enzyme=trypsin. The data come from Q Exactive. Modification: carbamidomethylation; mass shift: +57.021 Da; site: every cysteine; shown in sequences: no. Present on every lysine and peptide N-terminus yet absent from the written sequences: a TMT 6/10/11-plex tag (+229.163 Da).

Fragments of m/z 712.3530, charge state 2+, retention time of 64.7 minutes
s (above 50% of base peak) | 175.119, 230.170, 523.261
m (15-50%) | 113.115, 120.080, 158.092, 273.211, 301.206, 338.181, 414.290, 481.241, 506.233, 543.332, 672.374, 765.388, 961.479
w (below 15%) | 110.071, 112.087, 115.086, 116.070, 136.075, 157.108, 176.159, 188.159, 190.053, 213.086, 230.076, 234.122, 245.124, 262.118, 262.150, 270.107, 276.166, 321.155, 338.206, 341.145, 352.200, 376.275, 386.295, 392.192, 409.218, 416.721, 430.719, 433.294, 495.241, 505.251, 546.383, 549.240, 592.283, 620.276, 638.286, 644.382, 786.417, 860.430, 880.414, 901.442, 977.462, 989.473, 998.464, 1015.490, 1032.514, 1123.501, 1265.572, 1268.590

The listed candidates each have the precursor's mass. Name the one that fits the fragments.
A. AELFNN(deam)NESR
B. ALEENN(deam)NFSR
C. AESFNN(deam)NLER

Which one? B, ALEENN(deam)NFSR.

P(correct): 0.99
Fragment assignments:
112.09 immonium R-NH3
120.08 immonium F
157.11 y1-H2O
158.09 y1-NH3
175.12 y1
230.08 int NN(deam)
230.17 cleaved tag
234.12 int NF-CO
245.12 y2-NH3
262.12 int NF
262.15 y2
273.21 a1
301.21 b1
386.30 a2
392.19 y3-NH3
409.22 y3
414.29 b2
505.25 y4-H2O
506.23 y4-NH3
523.26 y4
543.33 b3
620.28 y5-H2O
638.29 y5
644.38 a4
672.37 b4
786.42 b5
901.44 b6
998.46 b7-NH3
1015.49 b7
1123.50 y9